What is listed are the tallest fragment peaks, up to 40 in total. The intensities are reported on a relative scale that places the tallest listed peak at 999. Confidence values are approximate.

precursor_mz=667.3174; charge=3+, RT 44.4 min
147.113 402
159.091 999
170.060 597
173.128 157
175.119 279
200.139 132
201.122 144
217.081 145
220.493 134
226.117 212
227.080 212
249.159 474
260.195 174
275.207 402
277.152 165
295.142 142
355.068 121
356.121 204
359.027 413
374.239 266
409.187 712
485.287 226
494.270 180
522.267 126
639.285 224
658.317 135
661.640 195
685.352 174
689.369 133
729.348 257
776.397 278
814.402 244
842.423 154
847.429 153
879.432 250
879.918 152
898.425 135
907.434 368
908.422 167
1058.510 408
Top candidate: WGEEEAELNKNFYDKK
How sure: 0.90
Modified residues: none; Molecular formula: C90H130N22O30; Calculated monoisotopic mass: 1998.9323 Da; Cleavages seen: 6 of 15; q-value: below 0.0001; Protein match: Cysteine--tRNA ligase, cytoplasmic (CARS1, P49589); Location: 483-498; Taxon: Homo sapiens; Observed mass: 1998.930 Da; Order taken from the database: G2-E5, A6-K10, N11-F12, Y13-D14
Ions assigned:
y1	147.113
y2	275.207
y4++	277.152
y6	814.402
y11++	685.352
y15++	907.434
y15-H2O++	898.425
p-NH3+++	661.640
Imm-W	159.091

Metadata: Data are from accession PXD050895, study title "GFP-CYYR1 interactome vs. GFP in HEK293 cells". In terms of species, the sample is from Homo sapiens. The sample: strain: HEK293; material: cell lysate; extract: GFP-Trap affinity pull-down. Proteolysis was carried out with trypsin. MS2 spectra: HCD, acquired on Q Exactive HF-X.